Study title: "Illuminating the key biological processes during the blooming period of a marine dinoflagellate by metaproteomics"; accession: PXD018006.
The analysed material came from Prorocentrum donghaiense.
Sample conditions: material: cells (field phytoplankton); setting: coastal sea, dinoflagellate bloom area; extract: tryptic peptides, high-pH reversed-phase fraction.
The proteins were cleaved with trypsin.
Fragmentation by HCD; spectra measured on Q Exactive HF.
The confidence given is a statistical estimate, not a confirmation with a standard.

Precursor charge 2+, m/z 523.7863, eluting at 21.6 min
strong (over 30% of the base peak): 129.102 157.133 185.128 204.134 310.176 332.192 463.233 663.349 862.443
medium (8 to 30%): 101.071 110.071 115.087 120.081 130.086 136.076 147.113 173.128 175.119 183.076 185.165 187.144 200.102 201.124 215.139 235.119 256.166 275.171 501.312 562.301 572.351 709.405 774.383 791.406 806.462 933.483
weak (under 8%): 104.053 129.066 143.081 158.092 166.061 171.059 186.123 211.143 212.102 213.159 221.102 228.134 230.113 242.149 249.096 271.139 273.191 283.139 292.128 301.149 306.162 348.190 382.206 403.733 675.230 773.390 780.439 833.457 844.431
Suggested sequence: LAAQTVMGAGK, 99%
PTMs: none | Mass error: -0.9 ppm | Protein: Pyrroline-5-carboxylate reductase (PCOR1329_LOCUS69508, A0ABN9WQ09) | Neutral mass: 1045.558 Da
Fragment annotation: 101.071 is immonium Q; 104.053 is immonium M; 115.087 is int(AA-CO); 129.066 is int(GA); 129.102 is y1-H2O; 130.086 is y1-NH3; 143.081 is int(AA); 147.113 is y1; 157.133 is a2; 173.128 is int(TV-CO); 185.128 is b2; 186.123 is y2-H2O; 200.102 is int(AQ); 201.124 is int(TV); 204.134 is y2; 212.102 is int(QT-H2O); 230.113 is int(QT); 256.166 is b3; 271.139 is int(AAQ); 275.171 is y3; 283.139 is int(AQT-H2O); 301.149 is int(AQT); 332.192 is y4; 463.233 is y5; 562.301 is y6; 663.349 is y7; 773.390 is y8-H2O; 774.383 is y8-NH3; 791.406 is y8; 844.431 is y9-H2O; 862.443 is y9; 933.483 is y10